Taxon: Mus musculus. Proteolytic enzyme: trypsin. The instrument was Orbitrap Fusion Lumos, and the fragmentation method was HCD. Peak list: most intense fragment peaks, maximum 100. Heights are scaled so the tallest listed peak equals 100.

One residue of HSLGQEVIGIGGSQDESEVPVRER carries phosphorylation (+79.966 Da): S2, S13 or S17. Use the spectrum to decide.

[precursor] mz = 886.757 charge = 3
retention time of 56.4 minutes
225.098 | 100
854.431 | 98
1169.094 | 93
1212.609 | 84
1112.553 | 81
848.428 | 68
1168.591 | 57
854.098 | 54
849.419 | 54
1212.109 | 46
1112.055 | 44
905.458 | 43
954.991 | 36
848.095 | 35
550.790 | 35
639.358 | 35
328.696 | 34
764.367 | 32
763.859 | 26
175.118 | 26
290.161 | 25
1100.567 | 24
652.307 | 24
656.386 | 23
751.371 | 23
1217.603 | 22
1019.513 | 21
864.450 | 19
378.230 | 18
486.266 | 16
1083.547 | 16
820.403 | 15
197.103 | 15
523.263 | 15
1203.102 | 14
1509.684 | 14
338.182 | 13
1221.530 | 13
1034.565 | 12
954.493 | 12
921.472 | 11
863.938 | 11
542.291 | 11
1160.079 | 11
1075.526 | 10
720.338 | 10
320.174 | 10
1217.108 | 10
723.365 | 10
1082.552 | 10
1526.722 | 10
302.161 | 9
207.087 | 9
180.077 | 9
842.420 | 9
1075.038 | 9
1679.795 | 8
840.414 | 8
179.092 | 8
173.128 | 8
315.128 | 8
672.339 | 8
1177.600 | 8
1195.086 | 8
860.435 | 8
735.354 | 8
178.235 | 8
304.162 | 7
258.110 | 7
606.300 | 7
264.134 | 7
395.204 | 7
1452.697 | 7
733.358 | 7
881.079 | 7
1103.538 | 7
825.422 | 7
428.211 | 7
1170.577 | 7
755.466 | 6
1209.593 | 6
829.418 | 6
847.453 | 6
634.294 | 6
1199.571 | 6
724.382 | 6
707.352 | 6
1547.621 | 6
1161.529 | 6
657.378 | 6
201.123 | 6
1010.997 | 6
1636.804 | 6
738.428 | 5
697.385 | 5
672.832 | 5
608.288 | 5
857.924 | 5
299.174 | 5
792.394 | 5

Fits S13, not S17: y8++ at 486.266, y9++ at 550.790 and y9+ at 1100.567. The observation of b2+ at 225.098, b6+ at 652.307 and b7+ at 751.371 is consistent with S13 and inconsistent with S2. Localized to S13: HSLGQEVIGIGGS(ph)QDESEVPVRER.

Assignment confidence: confident, 99%
Fragment matches:
175.118  y1+
304.162  y2+
656.386  y5+
328.696  y5++
378.230  y6++
486.266  y8++
1100.567  y9+
550.790  y9++
672.339  y11++
1217.603  y22++
225.098  b2+
338.182  b3+
395.204  b4+
523.263  b5+
652.307  b6+
751.371  b7+
864.450  b8+
921.472  b9+
1034.565  b10+
639.358  y5-NH3+
738.428  y6-NH3+
954.493  y8-NH3+
1082.552  y9-H2O+
1083.547  y9-NH3+
735.354  y13-H3PO4++
1526.722  y14-H3PO4+
763.859  y14-H3PO4++
820.403  y15-H3PO4++
905.458  y17-H3PO4++
954.991  y18-H3PO4++
1019.513  y19-H3PO4++
1112.055  y21-H3PO4++
1168.591  y22-H3PO4++
1212.109  y23-H3PO4++
207.087  b2-H2O+
320.174  b3-H2O+
634.294  b6-H2O+
733.358  b7-H2O+
197.103  a2+
854.098  p-H3PO4+++
881.079  p-NH3+++
173.128  SL-CO internal
201.123  SL internal
258.110  QE internal
299.174  LGQ internal
315.128  GQE internal
428.211  LGQE internal
764.367  y14-H3PO4++ isotope
854.431  p-H3PO4+++ isotope
1112.553  y21-H3PO4++ isotope
1169.094  y22-H3PO4++ isotope
1212.609  y23-H3PO4++ isotope